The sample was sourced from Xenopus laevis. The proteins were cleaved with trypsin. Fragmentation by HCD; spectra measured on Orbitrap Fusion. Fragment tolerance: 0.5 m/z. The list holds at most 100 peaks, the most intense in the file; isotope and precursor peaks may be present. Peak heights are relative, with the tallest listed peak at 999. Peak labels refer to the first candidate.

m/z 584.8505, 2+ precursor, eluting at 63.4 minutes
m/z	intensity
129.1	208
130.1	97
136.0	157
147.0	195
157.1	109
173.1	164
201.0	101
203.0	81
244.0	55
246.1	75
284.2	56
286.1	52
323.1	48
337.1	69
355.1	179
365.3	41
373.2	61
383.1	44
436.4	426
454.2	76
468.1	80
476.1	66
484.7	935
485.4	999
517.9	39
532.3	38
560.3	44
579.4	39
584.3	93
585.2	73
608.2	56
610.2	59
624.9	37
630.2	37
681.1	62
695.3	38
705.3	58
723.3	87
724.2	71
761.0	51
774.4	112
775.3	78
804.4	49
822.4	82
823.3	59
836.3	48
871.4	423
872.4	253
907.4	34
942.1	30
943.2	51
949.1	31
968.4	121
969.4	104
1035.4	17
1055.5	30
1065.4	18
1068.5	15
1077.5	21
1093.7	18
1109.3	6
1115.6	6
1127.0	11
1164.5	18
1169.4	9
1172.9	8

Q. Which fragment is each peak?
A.
484.7 y9^2
436.4 y8^2
871.4 y8
872.4 y8 M+1
129.1 y1-H2O
147.0 y1
173.1 a2
968.4 y9
774.4 y7
201.0 b2
723.3 b7
468.1 a5
246.1 y2
337.1 y6^2
705.3 b7-H2O
560.3 y5
1055.5 y10

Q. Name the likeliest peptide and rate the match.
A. LSPPTLNSIVK - 0.99